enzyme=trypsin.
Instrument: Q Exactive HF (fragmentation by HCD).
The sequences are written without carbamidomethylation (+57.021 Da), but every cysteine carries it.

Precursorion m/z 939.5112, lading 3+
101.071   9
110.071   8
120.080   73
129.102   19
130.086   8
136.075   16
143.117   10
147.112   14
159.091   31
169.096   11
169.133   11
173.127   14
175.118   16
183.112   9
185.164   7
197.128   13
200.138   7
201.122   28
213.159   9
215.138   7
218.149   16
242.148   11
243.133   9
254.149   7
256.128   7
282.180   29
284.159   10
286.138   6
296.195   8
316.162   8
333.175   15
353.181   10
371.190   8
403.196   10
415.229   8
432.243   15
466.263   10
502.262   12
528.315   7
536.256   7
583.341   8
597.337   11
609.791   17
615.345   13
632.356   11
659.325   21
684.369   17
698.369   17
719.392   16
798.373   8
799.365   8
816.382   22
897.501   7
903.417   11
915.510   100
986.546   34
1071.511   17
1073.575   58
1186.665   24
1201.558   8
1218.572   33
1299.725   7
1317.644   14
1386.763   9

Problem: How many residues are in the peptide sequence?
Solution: 27 residues in total.

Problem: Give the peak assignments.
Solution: 915.510 is y9; 120.080 is immonium F; 1073.575 is y11; 986.546 is y10; 1218.572 is b11; 159.091 is immonium W; 201.122 is b2; 1186.665 is y12; 816.382 is b7; 129.102 is y1-H2O; 1071.511 is b10; 218.149 is y2; 719.392 is y7; 432.243 is y4; 333.175 is y3; 173.127 is a2; 1317.644 is b12; 147.112 is y1; 197.128 is internal-PV; 615.345 is internal-PAFVLS; 903.417 is b8; 169.096 is internal-PA; 632.356 is y6; 169.133 is internal-PV-CO; 284.159 is internal-VSP; 403.196 is internal-SPAF; 213.159 is internal-VL; 1386.763 is y14; 183.112 is b2-H2O; 799.365 is b7-NH3; 130.086 is y1-NH3; 316.162 is internal-PAF; 1201.558 is b11-NH3; 371.190 is internal-PVSS; 415.229 is internal-PAFV; 583.341 is internal-PVSSIV; 798.373 is b7-H2O; 528.315 is internal-PAFVL; 185.164 is internal-VL-CO; 897.501 is y9-H2O; 256.128 is internal-SPA; 200.138 is y2-H2O; 286.138 is internal-VDA

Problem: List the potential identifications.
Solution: ISWSENVSPAFVLSLLSAPVSSIVDAK
Reliability: probable

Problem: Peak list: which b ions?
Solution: b2, b7, b8, b10, b11 and b12.

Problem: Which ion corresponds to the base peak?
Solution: At m/z 915.510: y9, corresponding to the last 9 residues (PVSSIVDAK), charge 1+.